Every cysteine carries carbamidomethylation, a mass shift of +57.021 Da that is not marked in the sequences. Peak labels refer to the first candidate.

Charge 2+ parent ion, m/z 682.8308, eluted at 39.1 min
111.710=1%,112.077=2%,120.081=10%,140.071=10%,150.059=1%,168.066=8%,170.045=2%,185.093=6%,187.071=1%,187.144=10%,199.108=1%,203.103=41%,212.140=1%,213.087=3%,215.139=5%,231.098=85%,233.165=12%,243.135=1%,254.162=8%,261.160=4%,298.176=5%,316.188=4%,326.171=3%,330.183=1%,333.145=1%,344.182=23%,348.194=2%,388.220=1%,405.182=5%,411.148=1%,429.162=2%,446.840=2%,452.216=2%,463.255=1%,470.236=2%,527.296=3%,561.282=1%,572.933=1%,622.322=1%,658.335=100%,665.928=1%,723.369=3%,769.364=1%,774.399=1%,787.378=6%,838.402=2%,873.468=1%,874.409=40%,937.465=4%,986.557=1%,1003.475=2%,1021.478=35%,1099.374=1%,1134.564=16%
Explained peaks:
  658.335 y6
  231.098 b2
  203.103 a2
  874.409 y8
  1021.478 y9
  344.182 b3
  1134.564 y10
  233.165 internal LF-28
  120.081 imm. F
  254.162 internal PR
  787.378 y7
  215.139 internal EL-28
  405.182 y4
  261.160 internal LF
  316.188 a3
  326.171 b3-18
  213.087 b2-18
  348.194 internal LFS
  1003.475 y9-18
  470.236 internal SEPR
  330.183 internal LFS-18
  769.364 y7-18
  561.282 y5
  243.135 internal EL
  199.108 internal PT
  150.059 y1
Plausible peptides:
1. TELFSEPRPTGM (prob. 99%)
Mass error: +2.1 ppm; Explained intensity: 85%; Source protein: Coiled-coil domain-containing protein 117 (CCDC117, Q8IWD4); Protein positions: 250-261; Taxon: Homo sapiens; Residues whose order the peaks leave open: T1-E2, P9-G11

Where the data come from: This sample is of Homo sapiens origin. Note that fragmentation was by HCD.